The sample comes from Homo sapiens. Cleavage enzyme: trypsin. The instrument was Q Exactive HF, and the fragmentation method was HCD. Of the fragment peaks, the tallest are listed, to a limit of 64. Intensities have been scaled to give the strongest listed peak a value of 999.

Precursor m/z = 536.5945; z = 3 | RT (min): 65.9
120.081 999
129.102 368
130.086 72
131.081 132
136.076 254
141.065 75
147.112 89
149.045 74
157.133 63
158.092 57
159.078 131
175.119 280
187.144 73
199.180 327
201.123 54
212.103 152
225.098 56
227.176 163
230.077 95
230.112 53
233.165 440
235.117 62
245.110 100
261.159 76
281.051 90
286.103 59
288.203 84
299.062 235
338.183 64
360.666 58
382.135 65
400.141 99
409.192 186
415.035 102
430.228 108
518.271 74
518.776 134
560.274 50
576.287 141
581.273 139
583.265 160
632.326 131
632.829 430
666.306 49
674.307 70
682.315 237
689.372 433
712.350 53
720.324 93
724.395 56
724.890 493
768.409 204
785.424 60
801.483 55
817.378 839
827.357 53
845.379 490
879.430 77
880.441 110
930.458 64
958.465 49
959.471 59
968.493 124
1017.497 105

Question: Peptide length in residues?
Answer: The peptide has 13 residues.

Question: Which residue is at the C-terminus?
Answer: Arginine, written R.

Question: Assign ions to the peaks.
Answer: immonium F at 120.081 | y1-17 at 158.092 | y1 at 175.119 | a2 at 233.165 | b2 at 261.159 | y5^2 at 360.666 | y6^2 at 409.192 | y4 at 583.265 | y11^2 at 674.307 | y5 at 720.324 | y6 at 817.378 | y7 at 930.458 | y8 at 1017.497

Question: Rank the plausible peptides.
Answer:
1) FLNDTSLPHSC(+71.04)FR	almost certain, 99%

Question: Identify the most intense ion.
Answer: Peak m/z 120.081 -> immonium F: the immonium ion of phenylalanine.

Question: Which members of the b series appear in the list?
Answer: b2.

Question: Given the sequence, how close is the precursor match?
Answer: The computed m/z is 536.5927; the error is therefore +3.4 ppm.

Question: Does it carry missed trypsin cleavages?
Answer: None.